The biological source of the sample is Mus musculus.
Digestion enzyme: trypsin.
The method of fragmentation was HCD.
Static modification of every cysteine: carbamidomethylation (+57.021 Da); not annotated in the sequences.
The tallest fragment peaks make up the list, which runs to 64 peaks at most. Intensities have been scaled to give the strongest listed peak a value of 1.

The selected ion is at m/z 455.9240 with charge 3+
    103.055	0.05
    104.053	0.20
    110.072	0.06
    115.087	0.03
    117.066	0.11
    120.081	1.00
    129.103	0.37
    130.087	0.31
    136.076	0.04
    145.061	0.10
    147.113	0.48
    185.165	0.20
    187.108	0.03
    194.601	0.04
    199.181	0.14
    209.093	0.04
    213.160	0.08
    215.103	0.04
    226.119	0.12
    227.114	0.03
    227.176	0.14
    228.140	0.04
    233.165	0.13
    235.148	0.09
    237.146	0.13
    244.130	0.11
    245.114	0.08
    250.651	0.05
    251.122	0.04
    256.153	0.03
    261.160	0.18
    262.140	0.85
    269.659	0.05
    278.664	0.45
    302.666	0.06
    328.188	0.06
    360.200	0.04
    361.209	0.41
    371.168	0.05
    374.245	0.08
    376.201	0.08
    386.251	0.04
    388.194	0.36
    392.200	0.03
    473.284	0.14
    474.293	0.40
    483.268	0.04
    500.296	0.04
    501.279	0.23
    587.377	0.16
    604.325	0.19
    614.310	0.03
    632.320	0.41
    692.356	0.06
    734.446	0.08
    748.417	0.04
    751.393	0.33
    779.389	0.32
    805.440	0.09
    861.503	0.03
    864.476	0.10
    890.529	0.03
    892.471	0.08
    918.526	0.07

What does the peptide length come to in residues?
It contains 12 residues.

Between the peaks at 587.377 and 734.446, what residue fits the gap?
Here the gap is 147.069, a match for phenylalanine (F) with its residue mass of 147.068.

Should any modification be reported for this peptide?
No, nothing to report.

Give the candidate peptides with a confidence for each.
SGSRIMFLLVDK (almost certain)

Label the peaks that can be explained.
- 104.053: imm M
- 117.066: a_2
- 120.081: imm F
- 129.103: y_1-H2O
- 130.087: y_1-NH3
- 145.061: b_2
- 147.113: y_1
- 185.165: internal LV-CO
- 187.108: internal VD-CO
- 194.601: b_4++
- 199.181: internal LL-CO
- 213.160: internal LV
- 215.103: internal VD
- 227.176: internal LL
- 233.165: internal FL-CO
- 244.130: y_2-H2O
- 245.114: y_2-NH3
- 261.160: internal FL
- 262.140: y_2
- 328.188: internal LVD
- 360.200: a_4
- 361.209: y_3
- 371.168: b_4-NH3
- 374.245: internal FLL
- 388.194: b_4
- 392.200: internal IMF
- 473.284: a_5
- 474.293: y_4
- 483.268: b_5-H2O
- 501.279: b_5
- 587.377: y_5
- 604.325: a_6
- 614.310: b_6-H2O
- 632.320: b_6
- 734.446: y_6
- 751.393: a_7
- 779.389: b_7
- 864.476: a_8
- 892.471: b_8

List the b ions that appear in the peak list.
b2, b4, b5, b6, b7 and b8.

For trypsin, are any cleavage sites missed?
1 altogether: after R4.

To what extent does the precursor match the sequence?
Compared with the calculated m/z (455.9235), the error amounts to +1.1 ppm.

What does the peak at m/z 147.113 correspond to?
The peak at m/z 147.113 belongs to y_1, i.e. the last residue (K), charge 1+.